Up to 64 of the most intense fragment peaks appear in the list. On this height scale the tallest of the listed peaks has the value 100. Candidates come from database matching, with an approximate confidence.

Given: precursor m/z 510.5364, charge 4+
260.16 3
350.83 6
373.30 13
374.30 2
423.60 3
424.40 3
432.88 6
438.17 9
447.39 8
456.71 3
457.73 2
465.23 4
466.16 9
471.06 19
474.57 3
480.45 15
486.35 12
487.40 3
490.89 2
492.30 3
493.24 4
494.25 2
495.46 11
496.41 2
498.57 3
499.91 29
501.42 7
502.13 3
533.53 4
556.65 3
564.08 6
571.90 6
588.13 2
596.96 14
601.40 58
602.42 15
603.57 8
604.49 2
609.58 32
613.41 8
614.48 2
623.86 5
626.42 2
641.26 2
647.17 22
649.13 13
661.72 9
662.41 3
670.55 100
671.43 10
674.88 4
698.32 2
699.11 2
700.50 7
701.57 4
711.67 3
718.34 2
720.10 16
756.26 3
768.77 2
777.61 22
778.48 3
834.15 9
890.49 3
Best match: (+43.01)-GLIDHKREAEFVDLLIK
Confidence: tentative
Next best: GLIDHK(+43.01)REAEFVDLLIK (doubtful)
The fragments leave the site open.
Measured neutral mass: 2038.116 Da
Labelled peaks (top candidate):
b(11) 2+: 670.55
y(5): 601.40
y(15) 3+: 609.58
b(13) 2+: 777.61
y(16) 3+: 647.17
b(12) 2+: 720.10
y(5) isotope: 602.42
b(10) 2+: 596.96
y(3): 373.30
y(4): 486.35
b(14) 2+: 834.15
b(11) 3+: 447.39
y(6): 700.50
y(6) isotope: 701.57
y(4) isotope: 487.40
y(2): 260.16
b(15) 2+: 890.49
y(3) isotope: 374.30

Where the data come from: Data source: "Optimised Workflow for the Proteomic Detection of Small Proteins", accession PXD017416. The biological source of the sample is Bacillus subtilis subsp. subtilis str. 168. The sample: strain: 168 trp+; material: cells; extract: Lys-C digest; method: LTQ Orbitrap Elite, CID. Acquired with CID fragmentation. Fragments were measured at unit resolution, so match them within 0.5 m/z.